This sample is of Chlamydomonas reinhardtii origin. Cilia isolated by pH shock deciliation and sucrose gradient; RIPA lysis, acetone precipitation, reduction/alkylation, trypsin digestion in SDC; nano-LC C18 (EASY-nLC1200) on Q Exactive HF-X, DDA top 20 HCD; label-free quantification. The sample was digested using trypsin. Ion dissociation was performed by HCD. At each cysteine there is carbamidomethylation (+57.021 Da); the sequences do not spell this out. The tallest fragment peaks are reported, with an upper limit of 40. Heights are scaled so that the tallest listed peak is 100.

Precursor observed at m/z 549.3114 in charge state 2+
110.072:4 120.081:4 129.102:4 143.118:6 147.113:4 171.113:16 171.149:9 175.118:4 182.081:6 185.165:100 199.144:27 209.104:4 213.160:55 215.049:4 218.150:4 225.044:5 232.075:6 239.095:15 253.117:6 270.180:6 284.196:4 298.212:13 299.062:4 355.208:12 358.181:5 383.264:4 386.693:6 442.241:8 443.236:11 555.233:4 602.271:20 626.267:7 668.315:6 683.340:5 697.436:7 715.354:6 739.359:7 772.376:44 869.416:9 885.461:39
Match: LVLGICSHAK [firm, 99%]
Modifications: only the fixed ones
Calculated mass: 1096.6063 Da
Observed mass: 1096.608 Da
Stretches of unproven order: L1-V2
Ions assigned: 110.07 immonium H; 129.10 y1-H2O; 143.12 internal-LG-CO; 147.11 y1; 171.11 internal-LG; 185.17 a2; 209.10 internal-HA; 213.16 b2; 218.15 y2; 270.18 internal-VLG; 284.20 internal-LGI; 355.21 y3; 358.18 y6++; 383.26 b4; 386.69 y7++; 442.24 y4; 443.24 y8++; 602.27 y5; 715.35 y6; 772.38 y7; 885.46 y8